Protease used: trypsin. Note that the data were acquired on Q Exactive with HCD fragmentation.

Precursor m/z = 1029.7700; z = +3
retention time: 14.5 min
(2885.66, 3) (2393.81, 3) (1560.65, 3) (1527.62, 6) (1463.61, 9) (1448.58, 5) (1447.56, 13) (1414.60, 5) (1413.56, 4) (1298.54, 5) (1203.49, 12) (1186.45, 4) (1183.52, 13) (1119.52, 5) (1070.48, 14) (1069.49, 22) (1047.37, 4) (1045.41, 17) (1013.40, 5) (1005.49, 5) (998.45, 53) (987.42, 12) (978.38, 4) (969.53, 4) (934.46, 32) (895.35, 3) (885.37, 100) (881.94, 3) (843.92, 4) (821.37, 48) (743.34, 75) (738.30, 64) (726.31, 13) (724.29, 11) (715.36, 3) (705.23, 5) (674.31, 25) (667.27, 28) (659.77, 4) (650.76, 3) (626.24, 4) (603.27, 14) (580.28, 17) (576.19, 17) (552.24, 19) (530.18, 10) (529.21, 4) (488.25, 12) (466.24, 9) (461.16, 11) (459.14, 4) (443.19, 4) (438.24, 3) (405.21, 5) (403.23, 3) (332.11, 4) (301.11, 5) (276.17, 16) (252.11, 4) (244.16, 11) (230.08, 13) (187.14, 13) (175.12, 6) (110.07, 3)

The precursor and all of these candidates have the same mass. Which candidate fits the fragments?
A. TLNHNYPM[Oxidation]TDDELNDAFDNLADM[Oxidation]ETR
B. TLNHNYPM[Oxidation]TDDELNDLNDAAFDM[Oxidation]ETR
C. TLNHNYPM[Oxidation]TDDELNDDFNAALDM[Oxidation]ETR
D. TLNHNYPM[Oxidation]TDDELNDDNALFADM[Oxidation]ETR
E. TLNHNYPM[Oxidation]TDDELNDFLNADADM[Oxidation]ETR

D fits best.

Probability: 99%
Interpreted peaks: Imm-H = 110.07, y(1) = 175.12, a(2) = 187.14, int ND = 230.08, int NH = 252.11, y(2) = 276.17, int DNA = 301.11, int TDD = 332.11, y(3) = 405.21, a(4) = 438.24, y(7)^2 = 443.19, int PM[Oxidation]TD = 461.16, b(4) = 466.24, y(4)-CH4SO = 488.25, int NHNY = 529.21, y(4) = 552.24, int PM[Oxidation]TDD = 576.19, b(5) = 580.28, y(5)-CH4SO = 603.27, b(11)-H2O^2 = 650.76, b(11)^2 = 659.77, y(5) = 667.27, y(6)-CH4SO = 674.31, b(12)^2 = 724.29, b(6)-NH3 = 726.31, y(6) = 738.30, b(6) = 743.34, y(7)-CH4SO = 821.37, y(7) = 885.37, b(15)^2 = 895.35, y(8)-CH4SO = 934.46, b(8) = 987.42, y(8) = 998.45, y(9)-CH4SO = 1005.49, b(18)^2 = 1045.41, y(9) = 1069.49, b(9)-H2O = 1070.48, y(10) = 1183.52, b(10) = 1203.49, y(11) = 1298.54, y(12) = 1413.56, b(12) = 1447.56, b(25)-NH3^2 = 1448.58, y(13) = 1527.62, b(13) = 1560.65